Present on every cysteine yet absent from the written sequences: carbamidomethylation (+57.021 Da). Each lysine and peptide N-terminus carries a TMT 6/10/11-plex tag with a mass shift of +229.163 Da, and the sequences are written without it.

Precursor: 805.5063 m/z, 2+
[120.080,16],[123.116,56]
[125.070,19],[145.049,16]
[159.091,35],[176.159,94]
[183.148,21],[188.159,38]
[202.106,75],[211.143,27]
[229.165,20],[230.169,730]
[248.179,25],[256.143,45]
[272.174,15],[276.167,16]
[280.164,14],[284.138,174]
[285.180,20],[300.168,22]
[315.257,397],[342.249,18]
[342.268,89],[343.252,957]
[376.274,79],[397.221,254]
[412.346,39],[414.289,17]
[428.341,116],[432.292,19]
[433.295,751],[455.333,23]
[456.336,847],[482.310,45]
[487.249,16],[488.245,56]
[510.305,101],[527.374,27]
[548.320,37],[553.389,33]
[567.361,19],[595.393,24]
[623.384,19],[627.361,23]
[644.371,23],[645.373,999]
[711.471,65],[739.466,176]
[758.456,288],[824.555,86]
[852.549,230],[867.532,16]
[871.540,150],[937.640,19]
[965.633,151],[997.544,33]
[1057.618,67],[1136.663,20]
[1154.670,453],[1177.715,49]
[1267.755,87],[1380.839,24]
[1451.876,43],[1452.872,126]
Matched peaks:
159.091 → W immonium
183.148 → int LP-CO
211.143 → int LP
230.169 → tag ion
256.143 → int PW-CO
272.174 → int WL-CO
284.138 → int PW
300.168 → int WL
315.257 → a1+
343.252 → b1+
376.274 → y1+
397.221 → int LPW
428.341 → a2+
433.295 → y2+
456.336 → b2+
510.305 → int LPWL
548.320 → y3+
553.389 → b3+
627.361 → y4-H2O+
645.373 → y4+
711.471 → a4+
739.466 → b4+
758.456 → y5+
824.555 → a5+
852.549 → b5+
871.540 → y6+
937.640 → a6+
965.633 → b6+
1057.618 → y7+
1136.663 → y8-H2O+
1154.670 → y8+
1177.715 → b8+
1267.755 → y9+
Possible sequences: {"ILPWLLPDGK": 0.99}
Modifications: only the fixed ones
Matched intensity: 87%
Bonds covered: 9 of 9
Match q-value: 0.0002
Organism: Nematostella vectensis
Measured neutral mass: 1608.998 Da
Order not fixed by the main ion series: none

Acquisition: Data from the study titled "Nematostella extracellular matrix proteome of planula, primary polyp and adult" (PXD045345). The sample originates from Nematostella vectensis. The proteins were cleaved with trypsin. Source instrument: Q Exactive.